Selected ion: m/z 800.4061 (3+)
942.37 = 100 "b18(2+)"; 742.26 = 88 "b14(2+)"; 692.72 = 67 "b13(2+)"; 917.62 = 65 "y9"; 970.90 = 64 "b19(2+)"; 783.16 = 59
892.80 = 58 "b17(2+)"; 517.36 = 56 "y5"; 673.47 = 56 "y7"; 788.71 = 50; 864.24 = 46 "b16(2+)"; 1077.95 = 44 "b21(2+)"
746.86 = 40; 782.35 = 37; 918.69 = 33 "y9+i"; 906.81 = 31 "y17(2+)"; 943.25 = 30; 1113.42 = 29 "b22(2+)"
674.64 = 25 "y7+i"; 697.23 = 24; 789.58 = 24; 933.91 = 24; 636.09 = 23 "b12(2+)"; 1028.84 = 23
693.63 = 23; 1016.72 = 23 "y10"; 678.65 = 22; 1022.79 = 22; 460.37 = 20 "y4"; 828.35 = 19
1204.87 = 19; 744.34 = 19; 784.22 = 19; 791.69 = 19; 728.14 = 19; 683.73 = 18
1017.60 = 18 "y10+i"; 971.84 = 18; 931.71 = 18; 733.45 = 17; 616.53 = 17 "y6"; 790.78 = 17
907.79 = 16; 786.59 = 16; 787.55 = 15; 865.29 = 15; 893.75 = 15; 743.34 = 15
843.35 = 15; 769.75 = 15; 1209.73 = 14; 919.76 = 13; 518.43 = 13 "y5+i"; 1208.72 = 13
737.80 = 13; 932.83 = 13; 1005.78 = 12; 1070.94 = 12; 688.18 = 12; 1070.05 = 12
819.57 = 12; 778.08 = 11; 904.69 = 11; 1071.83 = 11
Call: GEGITEVDRLEALVDEGVGDVAR
Assignment confidence: 0.99
Modified residues: none
Theoretical neutral mass: 2398.1976 Da
Precursor mass error: -0.5 ppm
Explained intensity: 50%
Bond coverage: 10 of 22
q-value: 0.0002
Residues whose order the peaks leave open: G1-E6, V7-A12, D15-E16, D20-V21

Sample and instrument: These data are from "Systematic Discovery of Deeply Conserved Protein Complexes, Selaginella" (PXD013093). Taxonomy: Selaginella moellendorffii. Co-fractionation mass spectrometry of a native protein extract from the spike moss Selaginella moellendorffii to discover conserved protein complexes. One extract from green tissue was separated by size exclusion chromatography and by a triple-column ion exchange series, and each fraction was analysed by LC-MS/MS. Proteolytic enzyme: trypsin. Instrument for these spectra: Orbitrap Fusion Lumos. Fragment tolerance: 0.5 m/z.